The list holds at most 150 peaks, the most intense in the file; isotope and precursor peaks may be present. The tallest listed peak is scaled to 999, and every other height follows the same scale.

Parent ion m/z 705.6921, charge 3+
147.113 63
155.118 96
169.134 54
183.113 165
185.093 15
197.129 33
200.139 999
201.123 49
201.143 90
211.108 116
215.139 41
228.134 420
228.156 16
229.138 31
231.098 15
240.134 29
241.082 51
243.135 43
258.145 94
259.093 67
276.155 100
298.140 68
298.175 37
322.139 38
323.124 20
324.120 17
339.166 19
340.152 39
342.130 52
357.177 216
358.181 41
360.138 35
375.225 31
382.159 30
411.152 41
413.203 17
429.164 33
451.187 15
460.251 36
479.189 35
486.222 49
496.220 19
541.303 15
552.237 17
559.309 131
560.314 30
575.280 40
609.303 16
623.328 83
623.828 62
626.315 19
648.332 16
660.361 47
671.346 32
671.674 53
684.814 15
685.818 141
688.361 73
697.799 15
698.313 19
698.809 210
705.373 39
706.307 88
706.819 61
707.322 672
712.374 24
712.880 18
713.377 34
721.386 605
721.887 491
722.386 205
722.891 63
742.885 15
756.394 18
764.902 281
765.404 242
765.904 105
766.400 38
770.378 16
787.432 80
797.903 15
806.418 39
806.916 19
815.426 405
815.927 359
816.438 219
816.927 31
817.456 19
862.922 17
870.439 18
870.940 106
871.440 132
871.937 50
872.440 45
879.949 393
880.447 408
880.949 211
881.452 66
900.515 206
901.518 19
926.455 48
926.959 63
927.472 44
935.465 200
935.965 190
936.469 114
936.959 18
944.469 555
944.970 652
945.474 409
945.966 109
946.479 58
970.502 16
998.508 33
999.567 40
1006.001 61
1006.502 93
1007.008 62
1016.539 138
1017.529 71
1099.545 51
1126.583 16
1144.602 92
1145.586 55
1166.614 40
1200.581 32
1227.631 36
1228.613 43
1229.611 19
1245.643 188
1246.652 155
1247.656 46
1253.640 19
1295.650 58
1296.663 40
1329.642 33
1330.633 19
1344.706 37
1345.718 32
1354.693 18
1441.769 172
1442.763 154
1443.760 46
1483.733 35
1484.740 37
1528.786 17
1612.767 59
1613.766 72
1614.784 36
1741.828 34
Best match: NLEETSPVTQAERTPSVEK (prob. 99%)
Elemental formula: C88H147N25O35; Mass error: +2.5 ppm; Bond coverage: 14 of 18; Protein: Zinc finger protein 202 (ZNF202, O95125); Protein positions: 461-479; Taxon: Homo sapiens; Precursor neutral mass: 2114.054 Da; Order taken from the database: N1-L2, A11-R13, P15-S16
Annotated peaks: 200.139 -> a2, 944.970 -> y17++ M+1, 721.386 -> y13++, 944.469 -> y17++, 721.887 -> y13++ M+1, 228.134 -> b2, 945.474 -> y17++ M+2, 880.447 -> y16++ M+1, 815.426 -> y15++, 879.949 -> y16++, 815.927 -> y15++ M+1, 764.902 -> y14++, 765.404 -> y14++ M+1, 357.177 -> b3, 880.949 -> y16++ M+2, 722.386 -> y13++ M+2, 935.465 -> y17-H2O++, 935.965 -> y17-H2O++ M+1, 1245.643 -> y11, 1441.769 -> y13, 183.113 -> VT-H2O internal, 1246.652 -> y11 M+1, 1442.763 -> y13 M+1, 1016.539 -> y9, 871.440 -> y16-NH3++, 559.309 -> y5, 211.108 -> b2-NH3, 936.469 -> y17-H2O++ M+2, 765.904 -> y14++ M+2, 276.155 -> y2, 258.145 -> y2-H2O, 1144.602 -> y10, 201.143 -> a2 M+1, 623.328 -> y11++, 259.093 -> EE internal, 881.452 -> y16++ M+3, 147.113 -> y1, 722.891 -> y13++ M+3, 623.828 -> y11++ M+1, 169.134 -> PV-CO internal, 342.130 -> EET-H2O internal, 241.082 -> EE-H2O internal, 871.937 -> y16-NH3++ M+1, 201.123 -> VT internal, 486.222 -> b4, 660.361 -> y6, 1247.656 -> y11 M+2, 1443.760 -> y13 M+2, 872.440 -> y16-NH3++ M+2, 243.135 -> LE internal, 1228.613 -> y11-NH3, 215.139 -> LE-CO internal, 358.181 -> b3 M+1, 806.418 -> y15-H2O++, 340.152 -> b3-NH3, 766.400 -> y14++ M+3, 1344.706 -> y12, 298.175 -> PVT internal, 1227.631 -> y11-H2O, 360.138 -> EET internal, 197.129 -> PV internal, 1345.718 -> y12 M+1, 375.225 -> y3, 229.138 -> b2 M+1, 560.314 -> y5 M+1, 712.374 -> y13-H2O++, 806.916 -> y15-H2O++ M+1, 1229.611 -> y11-NH3 M+1, 339.166 -> b3-H2O, 626.315 -> PVTQAE internal, 756.394 -> y14-NH3++, 712.880 -> y13-H2O++ M+1, 413.203 -> PSVE internal, 1528.786 -> y14, 1126.583 -> y10-H2O, 770.378 -> b14-NH3++, 185.093 -> SP internal, 231.098 -> ET internal, 541.303 -> y5-H2O

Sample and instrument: The sample originates from Homo sapiens. The proteins underwent trypsin digestion. Method used for fragmentation: HCD.